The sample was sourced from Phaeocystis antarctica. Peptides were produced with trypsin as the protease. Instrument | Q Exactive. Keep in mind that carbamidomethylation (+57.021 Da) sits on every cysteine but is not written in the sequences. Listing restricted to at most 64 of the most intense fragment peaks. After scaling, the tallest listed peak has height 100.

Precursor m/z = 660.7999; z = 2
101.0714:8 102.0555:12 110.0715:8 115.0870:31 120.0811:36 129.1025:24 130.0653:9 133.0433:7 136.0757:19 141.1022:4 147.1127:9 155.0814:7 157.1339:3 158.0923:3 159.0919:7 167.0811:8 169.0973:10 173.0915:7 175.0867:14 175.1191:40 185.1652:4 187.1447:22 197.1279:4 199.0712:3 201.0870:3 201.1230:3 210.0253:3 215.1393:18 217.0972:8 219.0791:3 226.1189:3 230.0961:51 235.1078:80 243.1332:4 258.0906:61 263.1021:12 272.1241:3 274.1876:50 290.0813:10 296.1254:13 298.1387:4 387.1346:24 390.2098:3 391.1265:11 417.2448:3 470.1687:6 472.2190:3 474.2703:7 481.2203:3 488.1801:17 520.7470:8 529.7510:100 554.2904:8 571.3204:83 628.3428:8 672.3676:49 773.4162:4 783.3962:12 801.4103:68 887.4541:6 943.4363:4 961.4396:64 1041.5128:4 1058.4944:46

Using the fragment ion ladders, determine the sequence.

Precursor neutral mass is 1319.585 Da (m/z 660.7999, charge state 2+).

From the C-terminus, the y series, with water plus one proton (19.018) as its origin:
y1 175.1191: +156.1013 = R
y2 274.1876: +99.0685 = V
y4 474.2703: +200.0827 = a gap consistent with A + E
y5 571.3204: +97.0501 = P
y6 672.3676: +101.0472 = T
y7 801.4103: +129.0427 = E
y8 961.4396: +160.0293 = C(+57.02)
y9 1058.4944: +97.0548 = P
Spacing between the final y ion and MH+: 262.10 = a gap consistent with D + F, or M + M

Partial sequence: (262.10 Da)PCETP(200.0827 Da)VR.

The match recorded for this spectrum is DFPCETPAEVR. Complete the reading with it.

The gap of 262.10 is DF, calculated 262.095.
The gap of 200.0827 is AE, calculated 200.080.
Calculated mass 1319.582 Da; observed 1319.585 Da.

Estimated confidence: high
Annotation:
m/z 102.0555: E immonium
m/z 120.0811: F immonium
m/z 133.0433: C(cam) immonium
m/z 141.1022: PA-CO internal
m/z 158.0923: y1-NH3+
m/z 169.0973: PA internal
m/z 173.0915: AE-CO internal
m/z 175.1191: y1+
m/z 201.0870: AE internal
m/z 230.0961: PC-CO internal
m/z 235.1078: a2+
m/z 258.0906: PC internal
m/z 263.1021: b2+
m/z 274.1876: y2+
m/z 290.0813: CE internal
m/z 298.1387: PAE internal
m/z 387.1346: PCE internal
m/z 391.1265: CET internal
m/z 472.2190: y8-H2O++
m/z 474.2703: y4+
m/z 481.2203: y8++
m/z 488.1801: PCET internal
m/z 520.7470: y9-H2O++
m/z 529.7510: y9++
m/z 554.2904: y5-NH3+
m/z 571.3204: y5+
m/z 672.3676: y6+
m/z 783.3962: y7-H2O+
m/z 801.4103: y7+
m/z 943.4363: y8-H2O+
m/z 961.4396: y8+
m/z 1058.4944: y9+